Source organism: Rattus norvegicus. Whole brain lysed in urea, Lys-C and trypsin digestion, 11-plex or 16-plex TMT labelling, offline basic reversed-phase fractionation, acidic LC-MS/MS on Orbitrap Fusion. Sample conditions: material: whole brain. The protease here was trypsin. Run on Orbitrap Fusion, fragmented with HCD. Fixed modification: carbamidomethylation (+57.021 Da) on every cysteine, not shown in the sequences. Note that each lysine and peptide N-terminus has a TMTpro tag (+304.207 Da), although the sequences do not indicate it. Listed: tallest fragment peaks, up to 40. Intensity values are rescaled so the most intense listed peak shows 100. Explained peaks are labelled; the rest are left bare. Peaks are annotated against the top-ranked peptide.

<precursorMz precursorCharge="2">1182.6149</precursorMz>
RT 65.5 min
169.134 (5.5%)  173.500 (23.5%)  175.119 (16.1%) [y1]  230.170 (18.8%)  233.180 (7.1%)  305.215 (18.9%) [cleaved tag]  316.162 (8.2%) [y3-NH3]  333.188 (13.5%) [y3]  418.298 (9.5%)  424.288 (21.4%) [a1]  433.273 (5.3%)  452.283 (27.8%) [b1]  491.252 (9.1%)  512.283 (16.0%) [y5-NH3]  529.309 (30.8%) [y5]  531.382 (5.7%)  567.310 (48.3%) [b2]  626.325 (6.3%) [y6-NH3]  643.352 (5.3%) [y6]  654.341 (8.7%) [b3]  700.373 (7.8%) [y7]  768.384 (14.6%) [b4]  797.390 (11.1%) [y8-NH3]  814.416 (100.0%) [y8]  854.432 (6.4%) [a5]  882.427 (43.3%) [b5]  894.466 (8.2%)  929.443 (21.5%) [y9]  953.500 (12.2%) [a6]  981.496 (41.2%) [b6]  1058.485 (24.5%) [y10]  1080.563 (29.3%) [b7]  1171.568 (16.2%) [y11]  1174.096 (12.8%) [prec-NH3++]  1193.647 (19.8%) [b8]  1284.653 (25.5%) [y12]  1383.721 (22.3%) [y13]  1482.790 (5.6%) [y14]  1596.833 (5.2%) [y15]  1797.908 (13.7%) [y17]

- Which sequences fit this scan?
  FDSNNVVLIEDNGNPVGTR (confidence 0.90)

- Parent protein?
  Large ribosomal subunit protein uL14m (Mrpl14, Q7M0E7), residues 100 to 118.